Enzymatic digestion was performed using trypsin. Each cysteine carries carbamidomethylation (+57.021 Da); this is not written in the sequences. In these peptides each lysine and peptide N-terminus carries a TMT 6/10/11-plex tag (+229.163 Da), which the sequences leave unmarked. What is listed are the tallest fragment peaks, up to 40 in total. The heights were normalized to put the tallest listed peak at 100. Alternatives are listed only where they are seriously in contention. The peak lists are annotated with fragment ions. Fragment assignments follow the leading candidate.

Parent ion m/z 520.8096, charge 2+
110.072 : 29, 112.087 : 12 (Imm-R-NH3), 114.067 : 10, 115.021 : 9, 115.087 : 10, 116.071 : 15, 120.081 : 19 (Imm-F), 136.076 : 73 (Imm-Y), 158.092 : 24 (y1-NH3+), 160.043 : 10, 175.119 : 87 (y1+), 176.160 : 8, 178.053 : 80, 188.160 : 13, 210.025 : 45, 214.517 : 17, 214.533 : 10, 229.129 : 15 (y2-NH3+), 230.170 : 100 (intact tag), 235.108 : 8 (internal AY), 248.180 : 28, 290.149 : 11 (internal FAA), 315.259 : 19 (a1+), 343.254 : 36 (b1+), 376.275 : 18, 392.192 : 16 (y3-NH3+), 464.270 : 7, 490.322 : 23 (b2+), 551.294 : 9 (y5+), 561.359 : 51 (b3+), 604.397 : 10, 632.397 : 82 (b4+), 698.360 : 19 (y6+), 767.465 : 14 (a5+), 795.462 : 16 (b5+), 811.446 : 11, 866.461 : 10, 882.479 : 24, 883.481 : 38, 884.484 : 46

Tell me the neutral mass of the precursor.
The value is 1039.605 Da, the product of (m/z − 1.00728) and 2.

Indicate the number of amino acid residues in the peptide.
Peptide length = 7 residues.

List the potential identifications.
LFAAYAR
Match confidence: 0.99
Alternative assignments: -

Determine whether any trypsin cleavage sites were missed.
None.

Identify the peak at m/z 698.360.
The peak at m/z 698.360 belongs to y6+, i.e. the last 6 residues (FAAYAR), charge 1+.

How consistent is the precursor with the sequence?
The expected m/z is 520.8082, making the error +2.8 ppm.

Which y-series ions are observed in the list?
y1, y5 and y6.